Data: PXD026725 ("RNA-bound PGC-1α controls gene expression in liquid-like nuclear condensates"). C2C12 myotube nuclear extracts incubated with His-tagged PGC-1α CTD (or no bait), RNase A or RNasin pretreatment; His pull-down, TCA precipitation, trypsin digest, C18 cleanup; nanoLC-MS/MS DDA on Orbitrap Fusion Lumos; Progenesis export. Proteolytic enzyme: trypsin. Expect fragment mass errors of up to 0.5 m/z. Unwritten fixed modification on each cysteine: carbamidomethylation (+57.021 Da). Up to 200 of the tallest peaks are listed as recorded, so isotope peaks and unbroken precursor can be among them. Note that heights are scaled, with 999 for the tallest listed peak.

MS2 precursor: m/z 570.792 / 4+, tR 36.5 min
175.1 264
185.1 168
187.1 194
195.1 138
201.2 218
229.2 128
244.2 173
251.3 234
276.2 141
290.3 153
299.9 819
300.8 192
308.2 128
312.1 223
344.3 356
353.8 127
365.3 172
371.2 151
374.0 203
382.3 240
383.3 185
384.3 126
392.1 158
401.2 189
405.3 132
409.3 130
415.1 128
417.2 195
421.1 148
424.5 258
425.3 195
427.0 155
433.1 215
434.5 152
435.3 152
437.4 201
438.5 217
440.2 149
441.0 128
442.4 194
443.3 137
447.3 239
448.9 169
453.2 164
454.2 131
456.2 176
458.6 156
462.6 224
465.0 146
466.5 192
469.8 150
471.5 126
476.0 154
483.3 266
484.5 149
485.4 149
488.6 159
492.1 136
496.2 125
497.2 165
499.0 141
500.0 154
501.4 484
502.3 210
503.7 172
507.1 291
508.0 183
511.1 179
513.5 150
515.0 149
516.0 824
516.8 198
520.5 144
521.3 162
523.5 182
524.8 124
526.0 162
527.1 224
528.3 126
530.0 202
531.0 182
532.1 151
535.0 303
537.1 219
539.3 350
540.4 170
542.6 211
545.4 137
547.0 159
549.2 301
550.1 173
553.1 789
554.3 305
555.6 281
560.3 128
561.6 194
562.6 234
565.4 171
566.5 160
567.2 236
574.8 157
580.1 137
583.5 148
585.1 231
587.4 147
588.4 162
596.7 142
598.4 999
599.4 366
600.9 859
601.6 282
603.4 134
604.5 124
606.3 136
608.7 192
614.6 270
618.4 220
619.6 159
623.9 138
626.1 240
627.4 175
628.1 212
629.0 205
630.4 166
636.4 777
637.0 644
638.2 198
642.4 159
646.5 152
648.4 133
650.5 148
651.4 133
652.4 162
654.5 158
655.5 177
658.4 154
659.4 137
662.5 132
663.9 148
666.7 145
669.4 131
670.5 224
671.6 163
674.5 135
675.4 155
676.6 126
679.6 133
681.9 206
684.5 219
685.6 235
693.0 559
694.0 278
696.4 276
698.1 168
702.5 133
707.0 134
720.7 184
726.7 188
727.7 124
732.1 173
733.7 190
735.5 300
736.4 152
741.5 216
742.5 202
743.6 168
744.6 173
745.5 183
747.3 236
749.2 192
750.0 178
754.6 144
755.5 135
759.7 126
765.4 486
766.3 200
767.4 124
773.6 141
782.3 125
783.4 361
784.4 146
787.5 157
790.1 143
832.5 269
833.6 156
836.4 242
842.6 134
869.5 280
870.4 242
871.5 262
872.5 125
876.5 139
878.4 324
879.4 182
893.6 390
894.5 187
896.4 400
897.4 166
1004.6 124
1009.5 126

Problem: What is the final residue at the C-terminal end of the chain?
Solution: R = arginine.

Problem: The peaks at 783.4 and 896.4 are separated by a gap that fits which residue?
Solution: The observed gap, 113.0, agrees with the residue mass of leucine or isoleucine (L/I), 113.1.

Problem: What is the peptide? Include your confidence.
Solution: EDHGQESLLAGLHGTHPPKTR
How sure: 0.99

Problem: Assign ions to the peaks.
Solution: y1 = 175.1, y2 = 276.2, y5++ = 299.9, y4 = 501.4, y4 isotope = 502.3, y9++ or b15+++ = 516.0, y5 = 598.4, y5 isotope = 599.4, y11++ = 600.9, y12++ = 636.4, y13++ = 693.0, y6 = 735.5, y6 isotope = 736.4, b7 = 783.4, b7 isotope = 784.4, b8-H2O = 878.4, y8 = 893.6, y8 isotope = 894.5, b8 = 896.4, b8 isotope = 897.4, b9 = 1009.5

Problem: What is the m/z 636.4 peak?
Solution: m/z 636.4 is due to y12++, that is, the last 12 residues (AGLHGTHPPKTR), charge 2+.

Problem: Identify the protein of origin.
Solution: Zinc finger protein 691 (Znf691, Q3TDE8), residues 37 to 57; number of other genes with the same peptide: 1.